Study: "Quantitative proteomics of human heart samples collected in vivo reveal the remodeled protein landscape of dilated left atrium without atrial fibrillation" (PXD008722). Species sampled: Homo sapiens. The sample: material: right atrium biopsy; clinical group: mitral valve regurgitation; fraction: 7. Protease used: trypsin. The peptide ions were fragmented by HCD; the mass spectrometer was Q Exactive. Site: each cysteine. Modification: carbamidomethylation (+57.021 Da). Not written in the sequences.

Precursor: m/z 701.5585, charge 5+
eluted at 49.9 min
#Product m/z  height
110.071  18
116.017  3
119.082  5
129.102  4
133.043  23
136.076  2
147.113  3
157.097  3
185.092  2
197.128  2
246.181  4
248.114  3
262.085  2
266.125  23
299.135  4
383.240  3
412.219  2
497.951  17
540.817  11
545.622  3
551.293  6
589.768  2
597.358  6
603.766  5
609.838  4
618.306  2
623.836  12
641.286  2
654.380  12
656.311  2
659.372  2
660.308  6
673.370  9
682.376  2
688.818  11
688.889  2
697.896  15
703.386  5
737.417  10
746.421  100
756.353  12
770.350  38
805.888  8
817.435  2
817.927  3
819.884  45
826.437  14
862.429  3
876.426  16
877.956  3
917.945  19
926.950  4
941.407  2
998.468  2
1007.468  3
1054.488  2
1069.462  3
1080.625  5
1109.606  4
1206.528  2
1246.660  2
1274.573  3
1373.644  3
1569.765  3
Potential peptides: {"AGHPFMWNQHLGYVLTCPSNLGTGLRGGVHVK": "99%"}
Modified residues: only the fixed ones
Formula: C157H239N47O41S2
Calculated mass: 3502.7503 Da
Precursor error: +1.7 ppm
Matched intensity: 82%
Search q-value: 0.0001
Protein: Creatine kinase M-type (CKM, P06732)
Residues: 267-298
Residues whose order the peaks leave open: A1-H3, P4-M6, W7-N8, G22-V29
Interpreted peaks: {"imm H": 110.071, "y1-H2O": 129.102, "imm C(cam)": 133.043, "imm Y": 136.076, "y1": 147.113, "internal-GV": 157.097, "internal-PS": 185.092, "y2": 246.181, "b3-H2O": 248.114, "internal-TC": 262.085, "b3": 266.125, "internal-PSN": 299.135, "y3": 383.240, "internal-PSNL": 412.219, "y15+++": 497.951, "y11++": 540.817, "y16+++": 551.293, "y12++": 597.358, "b10++": 603.766, "b16+++": 618.306, "b6": 641.286, "y13++": 654.380, "b11++": 660.308, "b12++": 688.818, "y14-H2O++": 688.889, "y14++": 697.896, "y15-H2O++": 737.417, "y15++": 746.421, "b13++": 770.350, "y16-H2O++": 817.435, "y16-NH3++": 817.927, "b14++": 819.884, "y16++": 826.437, "b15++": 876.426, "b16-H2O++": 917.945, "b16++": 926.950, "b8": 941.407, "b9": 1069.462, "y11": 1080.625, "b10": 1206.528}